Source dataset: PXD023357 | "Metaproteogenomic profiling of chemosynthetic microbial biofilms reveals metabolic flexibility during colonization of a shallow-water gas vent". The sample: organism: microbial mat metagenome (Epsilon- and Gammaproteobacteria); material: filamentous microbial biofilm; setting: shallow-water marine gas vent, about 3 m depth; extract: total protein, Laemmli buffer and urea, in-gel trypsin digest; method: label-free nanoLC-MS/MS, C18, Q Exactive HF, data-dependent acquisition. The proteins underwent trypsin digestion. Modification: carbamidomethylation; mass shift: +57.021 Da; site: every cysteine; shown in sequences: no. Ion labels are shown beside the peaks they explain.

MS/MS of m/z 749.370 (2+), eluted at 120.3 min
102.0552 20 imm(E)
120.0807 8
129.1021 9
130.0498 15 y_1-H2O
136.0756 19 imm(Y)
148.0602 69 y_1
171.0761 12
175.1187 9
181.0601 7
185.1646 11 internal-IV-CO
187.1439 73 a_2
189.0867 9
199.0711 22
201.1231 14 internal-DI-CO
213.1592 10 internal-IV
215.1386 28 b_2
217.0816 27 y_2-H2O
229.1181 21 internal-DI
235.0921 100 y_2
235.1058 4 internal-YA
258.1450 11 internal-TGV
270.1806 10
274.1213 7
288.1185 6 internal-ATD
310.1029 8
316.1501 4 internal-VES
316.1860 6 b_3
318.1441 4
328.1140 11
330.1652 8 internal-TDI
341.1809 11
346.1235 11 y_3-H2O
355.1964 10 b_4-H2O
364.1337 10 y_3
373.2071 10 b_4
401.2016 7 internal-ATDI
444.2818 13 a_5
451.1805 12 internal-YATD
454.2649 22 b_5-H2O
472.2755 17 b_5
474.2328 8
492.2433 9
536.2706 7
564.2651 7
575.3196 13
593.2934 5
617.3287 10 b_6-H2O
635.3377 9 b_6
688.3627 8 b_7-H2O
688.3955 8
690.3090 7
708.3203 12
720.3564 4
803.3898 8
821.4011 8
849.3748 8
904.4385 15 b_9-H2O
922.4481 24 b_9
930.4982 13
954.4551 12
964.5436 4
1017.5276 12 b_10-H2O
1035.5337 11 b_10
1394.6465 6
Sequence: TITGVYATDIVESE
Probability correct: 95%
PTMs: none
Formula: C65H104N14O26
Share of listed intensity explained: 71%
Cleavages seen: 10 of 13
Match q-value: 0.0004